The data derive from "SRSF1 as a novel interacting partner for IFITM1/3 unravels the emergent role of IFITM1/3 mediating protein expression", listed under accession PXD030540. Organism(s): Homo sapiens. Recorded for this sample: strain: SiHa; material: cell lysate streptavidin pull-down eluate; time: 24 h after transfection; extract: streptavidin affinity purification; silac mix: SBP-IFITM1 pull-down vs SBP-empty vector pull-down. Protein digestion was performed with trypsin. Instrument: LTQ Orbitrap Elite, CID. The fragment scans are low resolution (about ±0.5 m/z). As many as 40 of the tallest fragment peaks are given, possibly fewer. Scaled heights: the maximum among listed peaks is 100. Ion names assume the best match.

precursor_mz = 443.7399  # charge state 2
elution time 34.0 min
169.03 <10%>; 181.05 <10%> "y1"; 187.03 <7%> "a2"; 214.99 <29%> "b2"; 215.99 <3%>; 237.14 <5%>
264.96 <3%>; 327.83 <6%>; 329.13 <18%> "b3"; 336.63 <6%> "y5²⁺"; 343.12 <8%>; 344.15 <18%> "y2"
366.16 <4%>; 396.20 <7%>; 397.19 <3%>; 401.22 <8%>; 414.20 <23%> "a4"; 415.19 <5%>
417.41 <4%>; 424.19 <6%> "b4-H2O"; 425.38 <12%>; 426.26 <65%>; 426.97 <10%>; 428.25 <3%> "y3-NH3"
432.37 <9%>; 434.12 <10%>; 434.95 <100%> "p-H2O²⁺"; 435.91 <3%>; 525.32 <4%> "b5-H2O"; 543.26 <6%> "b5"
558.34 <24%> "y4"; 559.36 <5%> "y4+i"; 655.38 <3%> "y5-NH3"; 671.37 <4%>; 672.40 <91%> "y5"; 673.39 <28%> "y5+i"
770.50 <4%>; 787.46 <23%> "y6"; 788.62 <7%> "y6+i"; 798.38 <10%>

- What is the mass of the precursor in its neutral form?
  By the relation M = (m/z − 1.00728) × 2, M is 885.465 Da.

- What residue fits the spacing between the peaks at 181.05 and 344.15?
  Subtraction gives 163.10, which matches the residue mass of tyrosine (Y) (163.06).

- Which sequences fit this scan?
  1. VDNLTYR[Label:13C(6)] - 0.99

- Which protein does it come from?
  Serine/arginine-rich splicing factor 2 (SRSF2, Q01130), residues 18 to 24 (other genes whose proteins hold it: 1).

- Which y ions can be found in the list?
  y1, y2, y4, y5 and y6.

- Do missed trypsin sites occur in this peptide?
  No.